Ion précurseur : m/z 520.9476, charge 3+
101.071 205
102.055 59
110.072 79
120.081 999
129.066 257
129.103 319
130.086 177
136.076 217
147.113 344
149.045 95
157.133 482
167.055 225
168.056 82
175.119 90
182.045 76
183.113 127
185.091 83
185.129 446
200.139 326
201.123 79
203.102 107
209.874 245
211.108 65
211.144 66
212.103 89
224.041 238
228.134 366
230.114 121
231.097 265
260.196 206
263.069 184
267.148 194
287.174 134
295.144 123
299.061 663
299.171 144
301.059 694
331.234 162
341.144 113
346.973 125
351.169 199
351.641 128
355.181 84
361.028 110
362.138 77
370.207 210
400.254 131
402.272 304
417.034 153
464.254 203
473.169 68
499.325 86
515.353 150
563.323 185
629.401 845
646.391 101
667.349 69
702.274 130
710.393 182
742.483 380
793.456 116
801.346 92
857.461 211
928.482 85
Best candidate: GATEVDM[+15.9949]VINIAALK [confident]
Modified residues: oxidation on M7 | Formula: C67H117N17O23S | Mass error: -1.2 ppm | Protein match: Deoxyribose-phosphate aldolase (deoC, P39121) | Residues: 84-98 | Organism: Bacillus subtilis | Measured neutral mass: 1559.821 Da
Peak assignments: 147.113 (y1), 260.196 (y2), 331.234 (y3), 402.272 (y4), 515.353 (y5), 629.401 (y6), 742.483 (y7), 129.066 (b2), 230.114 (b3), 129.103 (y1-H2O), 130.086 (y1-NH3), 212.103 (b3-H2O), 341.144 (b4-H2O), 702.274 (b7-H2O), 801.346 (b8-H2O), 101.071 (a2), 299.171 (internal NIA), 362.138 (internal VDM[+15.9949]), 370.207 (internal NIAA), 102.055 (imm(E))

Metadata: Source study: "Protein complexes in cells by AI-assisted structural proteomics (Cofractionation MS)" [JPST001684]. Species sampled: Bacillus subtilis subsp. subtilis str. 168. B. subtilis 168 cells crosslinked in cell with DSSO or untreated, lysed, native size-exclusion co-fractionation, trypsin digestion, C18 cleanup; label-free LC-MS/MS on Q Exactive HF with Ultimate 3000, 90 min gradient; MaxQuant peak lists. The sample: strain: 168. Protease: trypsin.